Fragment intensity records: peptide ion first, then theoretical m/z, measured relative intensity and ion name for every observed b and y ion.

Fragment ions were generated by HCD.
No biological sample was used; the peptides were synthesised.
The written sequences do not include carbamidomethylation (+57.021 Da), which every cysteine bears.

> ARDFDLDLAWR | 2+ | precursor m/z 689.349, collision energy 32
- 175.119 384 (y1+)
- 228.146 108 (b2+)
- 343.172 144 (b3+)
- 361.198 68 (y2+)
- 417.193 21 (b7++)
- 432.235 87 (y3+)
- 473.735 15 (b8++)
- 490.241 29 (b4+)
- 509.254 8 (b9++)
- 545.319 1000 (y4+)
- 602.293 17 (b10++)
- 605.268 615 (b5+)
- 653.831 30 (y10++)
- 660.346 125 (y5+)
- 718.352 45 (b6+)
- 773.430 535 (y6+)
- 833.379 816 (b7+)
- 888.457 145 (y7+)
- 946.463 123 (b8+)
- 1017.500 268 (b9+)
- 1035.526 156 (y8+)
- 1150.553 240 (y9+)
- 1203.579 107 (b10+)

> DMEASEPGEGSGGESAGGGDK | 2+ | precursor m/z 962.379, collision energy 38
- 147.113 60 (y1+)
- 247.075 749 (b2+)
- 262.140 55 (y2+)
- 319.161 83 (y3+)
- 376.117 729 (b3+)
- 376.183 173 (y4+)
- 433.204 501 (y5+)
- 447.154 177 (b4+)
- 489.710 6 (y12++)
- 504.241 274 (y6+)
- 534.186 58 (b5+)
- 591.273 477 (y7+)
- 631.268 236 (y15++)
- 663.229 19 (b6+)
- 720.316 97 (y8+)
- 777.337 195 (y9+)
- 834.359 319 (y10+)
- 921.391 179 (y11+)
- 978.412 453 (y12+)
- 1107.455 111 (y13+)
- 1164.476 226 (y14+)
- 1261.529 1000 (y15+)
- 1390.572 18 (y16+)
- 1477.604 26 (y17+)
- 1548.641 8 (y18+)

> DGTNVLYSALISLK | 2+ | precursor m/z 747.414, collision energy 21
- 147.113 52 (y1+)
- 173.056 13 (b2+)
- 260.197 48 (y2+)
- 274.103 90 (b3+)
- 347.229 370 (y3+)
- 388.146 182 (b4+)
- 460.313 125 (y4+)
- 487.215 786 (b5+)
- 504.310 2 (y9++)
- 553.845 2 (y10++)
- 573.397 78 (y5+)
- 600.299 351 (b6+)
- 610.866 35 (y11++)
- 644.434 114 (y6+)
- 661.390 41 (y12++)
- 689.901 4 (y13++)
- 731.466 423 (y7+)
- 763.362 128 (b7+)
- 850.394 33 (b8+)
- 894.529 768 (y8+)
- 921.431 32 (b9+)
- 1007.614 1000 (y9+)
- 1034.515 66 (b10+)
- 1106.682 135 (y10+)
- 1147.599 71 (b11+)
- 1220.725 72 (y11+)
- 1234.631 10 (b12+)
- 1321.773 2 (y12+)

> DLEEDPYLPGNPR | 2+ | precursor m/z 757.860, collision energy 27
- 175.119 6 (y1+)
- 229.118 237 (b2+)
- 272.172 83 (y2+)
- 358.161 178 (b3+)
- 386.215 8 (y3+)
- 443.236 27 (y4+)
- 457.248 80 (y8++)
- 487.203 75 (b4+)
- 514.762 12 (y9++)
- 540.289 1000 (y5+)
- 602.230 101 (b5+)
- 643.804 4 (y11++)
- 653.373 100 (y6+)
- 699.283 14 (b6+)
- 816.436 51 (y7+)
- 862.346 64 (b7+)
- 913.489 682 (y8+)
- 975.431 159 (b8+)
- 1028.516 153 (y9+)
- 1072.483 2 (b9+)
- 1157.559 101 (y10+)
- 1243.548 4 (b11+)
- 1286.601 32 (y11+)

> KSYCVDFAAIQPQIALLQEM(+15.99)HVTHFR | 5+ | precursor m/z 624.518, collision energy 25
- 175.119 24 (y1+)
- 216.134 24 (b2+)
- 230.127 3 (y3++)
- 270.118 13 (b4++)
- 319.652 22 (b5++)
- 322.187 21 (y2+)
- 330.185 5 (y5++)
- 377.165 93 (b6++)
- 379.198 27 (b3+)
- 398.714 7 (y6++)
- 400.857 7 (y9+++)
- 438.552 29 (y10+++)
- 450.700 70 (b7++)
- 459.246 20 (y3+)
- 472.232 41 (y7++)
- 476.247 33 (y11+++)
- 486.218 100 (b8++)
- 499.926 42 (y12+++)
- 521.737 73 (b9++)
- 536.753 41 (y8++)
- 537.621 16 (y13+++)
- 539.228 169 (b4+)
- 560.294 61 (y4+)
- 578.279 30 (b10++)
- 580.307 13 (y14+++)
- 600.783 131 (y9++)
- 612.658 1000 (y15+++)
- 638.297 86 (b5+)
- 642.308 17 (b11++)
- 655.344 79 (y16+++)
- 657.325 217 (y10++)
- 659.362 23 (y5+)
- 693.039 13 (y17+++)
- 713.867 249 (y11++)
- 716.718 19 (y18+++)
- 740.397 28 (y19+++)
- 749.385 349 (y12++)
- 753.324 341 (b6+)
- 754.864 11 (b13++)
- 789.419 14 (y20+++)
- 796.421 12 (y6+)
- 805.927 179 (y13++)
- 811.406 12 (b14++)
- 869.956 32 (y14++)
- 900.392 186 (b7+)
- 918.483 616 (y15++)
- 971.429 115 (b8+)
- 982.512 74 (y16++)
- 1039.054 17 (y17++)
- 1042.466 181 (b9+)
- 1072.499 8 (y8+)
- 1074.573 12 (y18++)
- 1155.550 33 (b10+)
- 1200.558 7 (y9+)
- 1283.609 25 (b11+)

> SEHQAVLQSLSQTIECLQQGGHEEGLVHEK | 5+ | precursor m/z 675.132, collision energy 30
- 147.113 48 (y1+)
- 276.155 33 (y2+)
- 326.656 44 (b6++)
- 383.198 47 (b7++)
- 413.214 275 (y3+)
- 447.227 58 (b8++)
- 482.199 49 (b4+)
- 490.743 195 (b9++)
- 512.283 133 (y4+)
- 553.237 398 (b5+)
- 567.781 56 (y10++)
- 574.274 41 (y15+++)
- 590.801 37 (b11++)
- 596.291 320 (y11++)
- 625.367 35 (y5+)
- 652.305 1000 (b6+)
- 654.831 41 (b12++)
- 660.321 228 (y12++)
- 682.388 132 (y6+)
- 705.355 111 (b13++)
- 724.350 252 (y13++)
- 765.389 394 (b7+)
- 780.892 304 (y14++)
- 860.907 410 (y15++)
- 893.448 182 (b8+)
- 916.428 264 (b25+++)
- 925.429 749 (y16++)
- 940.471 130 (y25+++)
- 940.473 130 (y8+)
- 980.480 169 (b9+)
- 981.971 272 (y17++)
- 1032.494 256 (y18++)
- 1191.575 142 (y11+)

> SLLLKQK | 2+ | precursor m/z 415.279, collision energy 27
- 147.113 57 (y1+)
- 201.123 518 (b2+)
- 275.171 136 (y2+)
- 314.207 166 (b3+)
- 315.221 291 (y5++)
- 371.763 134 (y6++)
- 403.266 223 (y3+)
- 427.292 25 (b4+)
- 516.350 485 (y4+)
- 555.386 5 (b5+)
- 629.434 1000 (y5+)
- 683.445 35 (b6+)
- 742.519 18 (y6+)